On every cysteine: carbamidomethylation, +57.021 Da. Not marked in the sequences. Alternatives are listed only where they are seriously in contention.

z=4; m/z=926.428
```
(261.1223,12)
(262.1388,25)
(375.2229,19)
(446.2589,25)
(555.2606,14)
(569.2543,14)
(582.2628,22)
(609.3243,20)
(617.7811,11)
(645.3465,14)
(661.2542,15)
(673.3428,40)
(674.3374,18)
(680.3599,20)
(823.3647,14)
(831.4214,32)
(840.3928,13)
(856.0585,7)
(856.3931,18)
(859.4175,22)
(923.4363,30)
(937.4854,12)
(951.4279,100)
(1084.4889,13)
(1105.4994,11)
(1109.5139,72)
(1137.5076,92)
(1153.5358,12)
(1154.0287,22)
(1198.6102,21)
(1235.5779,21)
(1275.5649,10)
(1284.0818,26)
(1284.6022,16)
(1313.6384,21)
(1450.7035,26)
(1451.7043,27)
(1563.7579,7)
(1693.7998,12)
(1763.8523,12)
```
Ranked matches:
1) YDFRPSGQWPYGNNDAAAEIHDFNTGVAYAIDK 99%
Modified residues: none | Formula: C167H232N44O53 | Intensity explained: 74% | Measured neutral mass: 3701.683 Da | Order taken from the database: Y1-R4, P5-G7, G12-N14, D15-A17, A18-E19, F23-N24, T25-V27, D32-K33
What each peak is: 261.1223 [internal-PY] | 262.1388 [y2] | 375.2229 [y3] | 446.2589 [y4] | 569.2543 [b9++] | 582.2628 [b4] | 609.3243 [y5] | 617.7811 [b10++] | 661.2542 [internal-PYGNND] | 674.3374 [y19+++] | 680.3599 [y6] | 823.3647 [b7] | 856.0585 [y24+++] | 856.3931 [y24+++ iso1] | 923.4363 [a8] | 937.4854 [y9] | 951.4279 [b8] | 1109.5139 [a9] | 1137.5076 [b9] | 1153.5358 [y22++] | 1154.0287 [y22++ iso1] | 1198.6102 [y11] | 1313.6384 [y12] | 1450.7035 [y13] | 1451.7043 [y13 iso1] | 1563.7579 [y14] | 1763.8523 [y16]

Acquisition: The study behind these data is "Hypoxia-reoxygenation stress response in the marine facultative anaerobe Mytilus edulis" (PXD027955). The biological source of the sample is Mytilus edulis. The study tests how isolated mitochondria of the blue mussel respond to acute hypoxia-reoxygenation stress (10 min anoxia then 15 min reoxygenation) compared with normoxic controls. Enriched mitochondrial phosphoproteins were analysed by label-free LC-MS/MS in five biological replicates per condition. Experimental condition: material: digestive gland mitochondria; extract: phosphoprotein enrichment; treatment: normoxic control. The proteins underwent trypsin digestion. Instrument: Q Exactive.